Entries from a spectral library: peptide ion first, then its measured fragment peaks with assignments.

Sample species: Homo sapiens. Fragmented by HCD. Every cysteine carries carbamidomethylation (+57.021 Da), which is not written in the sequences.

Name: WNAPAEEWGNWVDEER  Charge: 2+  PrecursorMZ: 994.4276
120.081 4
130.065 5
136.075 3
141.102 4 internal-AP-CO
158.092 3 y(1)-NH3
159.091 40 imm W
169.097 9 internal-AP
175.119 14 y(1)
201.123 4
211.810 3
214.096 9
232.291 3
245.149 4
277.117 5
284.102 43 b(2)-NH3
298.137 23 internal-PAE
301.128 79 b(2)
304.160 18 y(2)
310.117 17
315.715 5
338.112 16
348.197 5
355.139 18 b(3)-NH3
369.175 4 internal-APAE
372.165 42 b(3)
410.320 4
424.195 5
427.179 24 internal-PAEE
433.203 31 y(3)
498.217 5
548.228 41 y(4)
581.557 5
602.964 4
613.260 7 internal-PAEEW
647.298 29 y(5)
652.266 5 b(6)-NH3
798.334 16 b(7)
799.839 9 y(13)-H2O++
808.845 75 y(13)++
833.370 26 y(6)
835.853 8 y(14)-NH3++
844.369 44 y(14)++
917.332 5
920.209 5
920.390 5
922.433 9
947.414 9 y(7)
969.181 6
985.924 14 prec-NH3++
1004.437 100 y(8)
1048.596 7
1190.521 78 y(9)
1301.563 7 y(10)-H2O
1315.732 5
1318.778 6
1319.558 33 y(10)
1430.621 7
1448.607 16 y(11)
1449.587 8
1519.641 20 y(12)
1616.691 69 y(13)
1617.670 39
1626.937 6
1687.722 17 y(14)
Confidence: near certain

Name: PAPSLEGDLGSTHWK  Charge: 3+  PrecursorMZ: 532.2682
110.071 27 imm H
120.081 29
129.102 26 y(1)-H2O
130.086 15 y(1)-NH3
136.076 25
141.102 100 a(2)
143.118 10
147.113 29 y(1)
157.097 21
159.091 18 imm W
167.081 16
169.097 62 b(2)
173.128 31
175.119 31
185.092 40
187.108 9
199.180 10
201.124 25
215.139 12
217.133 9
229.118 9
241.118 10
243.134 12
244.165 11
251.150 11
280.166 29 internal-PSL-H2O
288.204 9
296.151 9
298.158 15
298.177 27 internal-PSL
302.099 11 internal-EGD
324.147 11
333.192 40 y(2)
335.172 13 b(4)-H2O
353.184 17 b(4)
355.174 15
358.181 15 y(6)++
383.168 26 internal-GSTH
427.218 23 internal-PSLE
448.259 16 b(5)-H2O
466.266 24 b(5)
470.251 33 y(3)
541.261 11
569.254 14
571.310 14 y(4)
581.268 12
595.318 12 b(6)
599.231 11
599.279 51
649.332 12
658.344 14 y(5)
662.377 11
667.349 11
697.359 10
713.871 11
715.309 21
715.372 82
767.379 20
828.466 21
943.498 12
1000.426 15
1000.527 21
1129.586 15
1329.570 11
Confidence: near certain

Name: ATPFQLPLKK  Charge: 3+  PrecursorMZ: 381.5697
110.060 26
110.072 4
113.071 24
120.081 45 imm F
127.086 26
129.102 85 y(1)-H2O
130.086 20 y(1)-NH3
136.076 4
145.086 4
145.097 96 a(2)
145.109 3
147.113 31 y(1)
161.074 13
165.102 9
173.078 4
173.092 60 b(2)
175.119 12
181.096 5
183.149 15 internal-LP-CO
209.091 4
211.144 21 internal-LP
214.154 3
217.133 100 internal-PF-CO
242.186 13 internal-LK
243.176 5 y(4)++
245.128 43 internal-PF
257.196 10 y(2)-H2O
271.178 3
275.208 32 y(2)
276.134 25 internal-FQ
288.202 14
322.177 3
324.207 46 y(8)+++
339.239 45 internal-PLK
345.190 3
355.236 5 y(6)-NH3++
357.247 5
373.187 85 internal-PFQ
373.694 4
388.291 10 y(3)
399.200 3 b(4)-H2O
416.231 3
437.281 23 y(7)++
452.325 4 internal-LPLK
458.277 5
467.335 4 y(4)-H2O
474.281 11
485.344 100 y(4)
485.807 53 y(8)++
486.301 26
486.353 15
510.233 4
527.261 10 b(5)-H2O
555.329 4
575.328 35
583.321 4 internal-PFQLP
598.428 37 y(5)
599.343 4
679.386 3
696.407 5 internal-PFQLPL
708.477 10
709.467 24 y(6)-NH3
726.486 35 y(6)
873.556 45 y(7)
Confidence: near certain

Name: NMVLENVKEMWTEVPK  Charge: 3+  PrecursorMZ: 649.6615
136.076 3
145.097 4
147.112 17 y(1)
153.066 15
155.081 3
157.133 8
159.058 8
159.091 9 imm W
161.092 6
170.092 65
173.092 5
175.119 3
184.042 4
185.128 6
185.164 11 internal-VL-CO
186.122 5 internal-NV-CO
201.069 5
203.121 6
212.037 4
213.160 8 internal-VL
214.118 3 internal-NV
215.138 6 internal-LE-CO
218.095 45 a(2)
226.082 3 internal-EN-H2O
226.155 15 y(2)-H2O
229.064 9 b(2)-NH3
235.108 3
243.133 8 internal-LE
244.093 6 internal-EN
244.165 100 y(2)
246.090 29 b(2)
286.120 6
300.157 4
311.105 7
328.132 4 b(3)-NH3
343.161 4 internal-ENV
343.233 10 y(3)
345.158 16 b(3)
357.177 11 internal-LEN
417.176 3 internal-WTE
428.249 5
456.245 6 internal-VLEN
472.274 3 y(4)
530.206 3
555.311 3 y(5)-H2O
573.322 4 y(5)
574.299 4 y(9)++
659.250 3
680.847 4 y(11)++
713.379 4
745.368 4 y(12)++
759.404 5 y(6)
801.910 6 y(13)++
805.355 3
844.418 3
851.446 3 y(14)++
851.945 4 y(14)++ M+1
890.441 4 y(7)
904.423 8
1019.481 10 y(8)
1147.574 10 y(9)
1260.604 3
1359.651 3
1360.684 4 y(11)
Confidence: near certain